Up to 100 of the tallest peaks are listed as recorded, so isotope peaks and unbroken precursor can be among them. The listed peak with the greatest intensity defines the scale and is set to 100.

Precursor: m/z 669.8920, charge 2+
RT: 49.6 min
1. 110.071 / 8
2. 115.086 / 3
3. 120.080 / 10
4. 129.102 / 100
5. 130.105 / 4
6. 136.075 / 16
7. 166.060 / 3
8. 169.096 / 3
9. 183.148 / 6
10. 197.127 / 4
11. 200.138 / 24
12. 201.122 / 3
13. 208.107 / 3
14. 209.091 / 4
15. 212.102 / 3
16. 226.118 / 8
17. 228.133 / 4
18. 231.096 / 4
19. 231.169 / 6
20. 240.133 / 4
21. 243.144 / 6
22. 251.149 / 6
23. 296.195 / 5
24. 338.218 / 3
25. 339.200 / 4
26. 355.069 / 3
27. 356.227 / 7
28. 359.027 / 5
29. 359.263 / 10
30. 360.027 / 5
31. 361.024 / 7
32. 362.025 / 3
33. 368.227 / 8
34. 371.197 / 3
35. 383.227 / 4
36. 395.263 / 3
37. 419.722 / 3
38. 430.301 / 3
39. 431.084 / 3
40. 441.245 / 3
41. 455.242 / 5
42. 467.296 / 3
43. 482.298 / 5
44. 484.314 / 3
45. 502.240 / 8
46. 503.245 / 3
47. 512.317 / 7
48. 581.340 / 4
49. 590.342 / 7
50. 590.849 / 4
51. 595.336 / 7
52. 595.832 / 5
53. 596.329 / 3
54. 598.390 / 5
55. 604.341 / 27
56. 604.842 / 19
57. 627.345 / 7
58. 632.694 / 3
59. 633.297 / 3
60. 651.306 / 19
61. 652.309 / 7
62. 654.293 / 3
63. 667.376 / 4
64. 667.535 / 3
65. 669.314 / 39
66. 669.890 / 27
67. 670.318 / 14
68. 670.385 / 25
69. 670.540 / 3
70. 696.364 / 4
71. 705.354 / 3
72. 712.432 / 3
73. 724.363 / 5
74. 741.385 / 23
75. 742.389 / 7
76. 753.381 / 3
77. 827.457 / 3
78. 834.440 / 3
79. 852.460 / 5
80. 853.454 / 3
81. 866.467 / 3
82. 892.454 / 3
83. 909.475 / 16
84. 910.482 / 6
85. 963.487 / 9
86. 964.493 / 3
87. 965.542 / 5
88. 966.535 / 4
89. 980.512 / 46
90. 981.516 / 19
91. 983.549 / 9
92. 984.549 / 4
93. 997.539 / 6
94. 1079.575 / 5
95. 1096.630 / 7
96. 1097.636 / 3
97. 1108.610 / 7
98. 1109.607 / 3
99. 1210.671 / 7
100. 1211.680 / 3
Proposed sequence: KNIGVDNPAAKVL (0.99)
Modifications: none
Chemical formula: C59H103N17O18
Precursor mass error: +2.1 ppm
Share of listed intensity explained: 50%
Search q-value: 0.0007
Source protein: T-complex protein 1 subunit beta (CCT2, P78371)
Protein positions: 72-84
Organism: Homo sapiens
Measured neutral mass: 1337.769 Da
Explained peaks: {"169.096": "int(PA)", "200.138": "int(AK)", "212.102": "int(NP)", "226.118": "b2-NH3", "228.133": "int(NI)", "231.169": "y2", "240.133": "int(PAA)", "243.144": "b2", "338.218": "b3-H2O", "339.200": "b3-NH3", "356.227": "b3", "359.263": "y3", "368.227": "int(PAAK)", "371.197": "b7(2+)", "419.722": "b8(2+)", "430.301": "y4", "455.242": "b9(2+)", "467.296": "int(PAAKV)", "484.314": "y5-NH3", "512.317": "b5", "595.336": "b12-H2O(2+)", "595.832": "b12-H2O(2+) isotope", "596.329": "b12-H2O(2+) 2nd isotope", "598.390": "y6", "604.341": "b12(2+)", "604.842": "b12(2+) isotope", "627.345": "b6", "669.890": "parent(2+)", "712.432": "y7", "724.363": "b7-NH3", "741.385": "b7", "742.389": "b7 isotope", "827.457": "y8", "892.454": "b9-NH3", "909.475": "b9", "910.482": "b9 isotope", "963.487": "b10-NH3", "964.493": "b10-NH3 isotope", "965.542": "y10-H2O", "980.512": "b10", "981.516": "b10 isotope", "983.549": "y10", "984.549": "y10 isotope", "1096.630": "y11", "1097.636": "y11 isotope", "1108.610": "b11", "1109.607": "b11 isotope", "1210.671": "y12", "1211.680": "y12 isotope"}

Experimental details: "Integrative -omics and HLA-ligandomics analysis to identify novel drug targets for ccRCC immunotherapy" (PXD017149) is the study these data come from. Source species: Homo sapiens. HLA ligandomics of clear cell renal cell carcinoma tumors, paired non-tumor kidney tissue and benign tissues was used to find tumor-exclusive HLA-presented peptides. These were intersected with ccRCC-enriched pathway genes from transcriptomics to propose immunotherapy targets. Sample details: material: tumor tissue; clinical group: clear cell renal cell carcinoma; extract: HLA class II peptides (Tü39 and L243 immunoprecipitation). The spectra come from peptides that were not subjected to protease digestion. Acquired on LTQ Orbitrap with HCD.